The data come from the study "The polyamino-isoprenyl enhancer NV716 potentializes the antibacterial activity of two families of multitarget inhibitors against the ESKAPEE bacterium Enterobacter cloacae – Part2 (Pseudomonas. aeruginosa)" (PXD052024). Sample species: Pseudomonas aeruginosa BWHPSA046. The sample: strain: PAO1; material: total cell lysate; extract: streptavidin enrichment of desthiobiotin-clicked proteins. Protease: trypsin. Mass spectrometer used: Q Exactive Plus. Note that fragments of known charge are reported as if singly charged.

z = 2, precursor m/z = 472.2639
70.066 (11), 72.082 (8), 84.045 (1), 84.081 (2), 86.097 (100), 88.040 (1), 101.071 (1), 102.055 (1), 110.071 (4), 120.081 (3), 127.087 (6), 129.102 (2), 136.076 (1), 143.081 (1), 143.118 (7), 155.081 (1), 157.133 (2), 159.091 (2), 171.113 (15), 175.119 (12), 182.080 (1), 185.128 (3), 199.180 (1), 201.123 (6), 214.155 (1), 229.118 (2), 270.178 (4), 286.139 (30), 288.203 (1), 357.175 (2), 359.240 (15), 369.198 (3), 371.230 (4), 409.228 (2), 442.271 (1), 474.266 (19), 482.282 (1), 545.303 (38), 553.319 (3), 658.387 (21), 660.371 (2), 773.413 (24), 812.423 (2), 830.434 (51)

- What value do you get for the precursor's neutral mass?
  M = (m/z − 1.00728) × 2 = 942.513 Da.

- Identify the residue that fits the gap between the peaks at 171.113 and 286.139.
  Peak-to-peak difference 115.026; matches aspartate (D), residue mass 115.027.

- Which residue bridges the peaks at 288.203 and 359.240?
  The difference is 71.037, which corresponds to alanine (A), residue mass 71.037.

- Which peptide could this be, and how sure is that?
  LGDLADALR [0.99]

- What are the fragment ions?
  imm(L/I): 86.097
y8: 830.434
y5: 545.303
b3: 286.139
y7: 773.413
y6: 658.387
y4: 474.266
y3: 359.240
b2: 171.113
y1: 175.119
a2: 143.118
internal DL-CO: 201.123
internal LA: 185.128
internal DL: 229.118
internal GDLA: 357.175
internal LA-CO: 157.133
y8-H2O: 812.423
y2: 288.203
imm(D): 88.040